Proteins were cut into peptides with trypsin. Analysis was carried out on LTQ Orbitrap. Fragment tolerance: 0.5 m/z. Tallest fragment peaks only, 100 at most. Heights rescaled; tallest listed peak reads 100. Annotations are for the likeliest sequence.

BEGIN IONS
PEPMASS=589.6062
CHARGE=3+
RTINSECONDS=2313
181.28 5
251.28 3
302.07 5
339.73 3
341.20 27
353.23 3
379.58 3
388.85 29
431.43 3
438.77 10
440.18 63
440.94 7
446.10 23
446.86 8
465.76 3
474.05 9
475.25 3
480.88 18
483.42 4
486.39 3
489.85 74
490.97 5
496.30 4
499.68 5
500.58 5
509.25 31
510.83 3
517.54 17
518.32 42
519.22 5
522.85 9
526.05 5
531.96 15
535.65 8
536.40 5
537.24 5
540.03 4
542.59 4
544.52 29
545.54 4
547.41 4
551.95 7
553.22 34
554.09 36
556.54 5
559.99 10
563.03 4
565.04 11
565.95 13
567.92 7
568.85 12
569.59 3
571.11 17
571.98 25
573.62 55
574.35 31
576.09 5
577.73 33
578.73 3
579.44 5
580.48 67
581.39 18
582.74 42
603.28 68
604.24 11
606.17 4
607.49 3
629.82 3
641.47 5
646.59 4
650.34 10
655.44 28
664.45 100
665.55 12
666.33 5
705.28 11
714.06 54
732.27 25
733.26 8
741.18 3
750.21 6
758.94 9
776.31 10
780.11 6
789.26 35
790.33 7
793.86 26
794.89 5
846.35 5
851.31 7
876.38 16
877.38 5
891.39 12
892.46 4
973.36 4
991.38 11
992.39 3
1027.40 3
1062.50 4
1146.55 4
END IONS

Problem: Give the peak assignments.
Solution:
- 341.20: y2
- 388.85: b7 2+
- 438.77: y7 2+
- 440.18: y3
- 446.10: b8 2+
- 480.88: b9-H2O 2+
- 489.85: b9 2+
- 496.30: y8 2+
- 509.25: b10-H2O 2+
- 518.32: b10 2+
- 522.85: y9-H2O 2+
- 531.96: y9 2+
- 582.74: b11 2+
- 603.28: y4
- 604.24: y4 isotope
- 606.17: b5
- 655.44: b12-H2O 2+
- 664.45: b12 2+
- 705.28: b6
- 714.06: b13 2+
- 732.27: y5
- 733.26: y5 isotope
- 758.94: y13 2+
- 776.31: b7
- 789.26: y6
- 790.33: y6 isotope
- 793.86: b14 2+
- 876.38: y7
- 877.38: y7 isotope
- 891.39: b8
- 892.46: b8 isotope
- 991.38: y8
- 992.39: y8 isotope
- 1062.50: y9

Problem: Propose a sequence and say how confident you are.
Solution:
1) LHHMSVADSGEYVC[+57.0215]R[+6.0201] (99%)

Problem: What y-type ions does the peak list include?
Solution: y2, y3, y4, y5, y6, y7, y8, y9 and y13.